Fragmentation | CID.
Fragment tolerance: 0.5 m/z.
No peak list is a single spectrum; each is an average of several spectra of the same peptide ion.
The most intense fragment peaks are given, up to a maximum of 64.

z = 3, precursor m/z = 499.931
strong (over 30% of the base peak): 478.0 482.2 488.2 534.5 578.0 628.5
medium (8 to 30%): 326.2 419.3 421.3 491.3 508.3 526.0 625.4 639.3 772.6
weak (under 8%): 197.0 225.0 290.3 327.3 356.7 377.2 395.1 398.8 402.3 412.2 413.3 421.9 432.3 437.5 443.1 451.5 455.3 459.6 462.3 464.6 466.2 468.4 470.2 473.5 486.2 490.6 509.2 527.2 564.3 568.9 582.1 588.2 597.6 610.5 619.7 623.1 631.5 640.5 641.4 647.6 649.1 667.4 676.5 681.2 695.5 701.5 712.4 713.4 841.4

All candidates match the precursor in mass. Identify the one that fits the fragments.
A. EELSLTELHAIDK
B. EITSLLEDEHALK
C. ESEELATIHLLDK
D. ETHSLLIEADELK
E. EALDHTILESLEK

Best fit: B

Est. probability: 99%
Fragment matches: 326.2 is b3-H2O | 419.3 is y11+++ | 421.3 is y7++ | 468.4 is y4 | 478.0 is y8++ | 534.5 is y9++ | 578.0 is y10++ | 628.5 is y11++ | 639.3 is b6-H2O | 712.4 is y6 | 713.4 is y6 isotope | 841.4 is y7